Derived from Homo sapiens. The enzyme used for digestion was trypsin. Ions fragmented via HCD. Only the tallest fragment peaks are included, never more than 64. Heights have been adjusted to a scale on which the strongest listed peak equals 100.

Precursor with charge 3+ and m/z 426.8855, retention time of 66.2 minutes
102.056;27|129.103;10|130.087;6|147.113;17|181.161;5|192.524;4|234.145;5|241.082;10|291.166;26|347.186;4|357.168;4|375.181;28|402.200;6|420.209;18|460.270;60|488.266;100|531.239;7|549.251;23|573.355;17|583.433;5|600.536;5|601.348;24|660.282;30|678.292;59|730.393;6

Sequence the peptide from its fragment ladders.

The precursor sits at m/z 426.8855 with charge 3+, so the neutral mass is 1277.635 Da.

The y ions, taken from the C-terminus, build up from water plus a proton (19.018):
y1 147.113: +128.095 = K
y2 234.145: +87.032 = S
y3 291.166: +57.021 = G
y4 420.209: +129.043 = E
y5 549.251: +129.042 = E
y6 678.292: +129.041 = E
What is left from the last y ion to MH+: 600.35 = residues not identified by this step

b ions: N-terminus first, starting mass one proton (1.007):
b? 375.181: +374.174 = residues not identified by this step
b? 488.266: +113.085 = L/I
b? 601.348: +113.082 = L/I
b? 730.393: +129.045 = E

Reading, N- to C-terminus: [gap 374.174]LLEEEGSK (unresolved stretches are given as masses). I and L are not distinguished.

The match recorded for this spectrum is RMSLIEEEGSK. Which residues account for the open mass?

The gap of 374.174 is RMS, calculated 374.174.
Total: 1277.629 Da calculated, 1277.635 Da from the precursor.

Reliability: almost certain
Assignments:
102.056: immonium E
129.103: y1-H2O
130.087: y1-NH3
147.113: y1
234.145: y2
291.166: y3
347.186: a3
357.168: b3-H2O
375.181: b3
402.200: y4-H2O
420.209: y4
460.270: a4
488.266: b4
531.239: y5-H2O
549.251: y5
573.355: a5
601.348: b5
660.282: y6-H2O
678.292: y6
730.393: b6